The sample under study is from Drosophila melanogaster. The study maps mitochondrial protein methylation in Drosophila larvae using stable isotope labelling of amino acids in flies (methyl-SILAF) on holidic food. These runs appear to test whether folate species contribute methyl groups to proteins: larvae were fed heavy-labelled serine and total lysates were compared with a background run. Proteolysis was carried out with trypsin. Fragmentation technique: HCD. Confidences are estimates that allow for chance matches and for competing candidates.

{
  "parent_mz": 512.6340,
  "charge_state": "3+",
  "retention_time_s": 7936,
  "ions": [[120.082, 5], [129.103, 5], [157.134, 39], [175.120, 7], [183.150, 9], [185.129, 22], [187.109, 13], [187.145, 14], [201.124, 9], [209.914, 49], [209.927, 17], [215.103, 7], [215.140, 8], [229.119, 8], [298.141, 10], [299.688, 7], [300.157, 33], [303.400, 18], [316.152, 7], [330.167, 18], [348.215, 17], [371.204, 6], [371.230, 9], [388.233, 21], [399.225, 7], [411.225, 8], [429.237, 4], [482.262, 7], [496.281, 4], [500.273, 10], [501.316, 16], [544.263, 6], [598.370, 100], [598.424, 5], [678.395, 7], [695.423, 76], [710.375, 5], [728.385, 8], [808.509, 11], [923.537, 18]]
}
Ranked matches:
1. ALDVTIDLPPLGGVR - secure
Modifications: none
Formula: C69H118N18O21
Precursor mass error: +5.4 ppm
Share of listed intensity explained: 81%
Bond coverage: 11 of 14
From protein: Peroxiredoxin-5 (Prx5, Q960M4)
Location: 140-154
Residues the ladder does not order: A1-L2, G12-V14
Marked peaks: 157.134: a2, 175.120: y1, 185.129: b2, 187.109: internal DV-CO, 187.145: internal TI-CO, 201.124: internal VT, 215.103: internal DV, 215.140: internal TI, 229.119: internal LD, 298.141: internal DVT-H2O, 299.688: y6^2, 300.157: b3, 316.152: internal DVT, 330.167: internal TID, 348.215: y7^2, 371.204: y4-NH3, 371.230: a4, 388.233: y4, 399.225: b4, 429.237: internal LDVT, 482.262: b5-H2O, 500.273: b5, 501.316: y5, 598.370: y6, 678.395: y7-NH3, 695.423: y7, 710.375: b7-H2O, 728.385: b7, 808.509: y8, 923.537: y9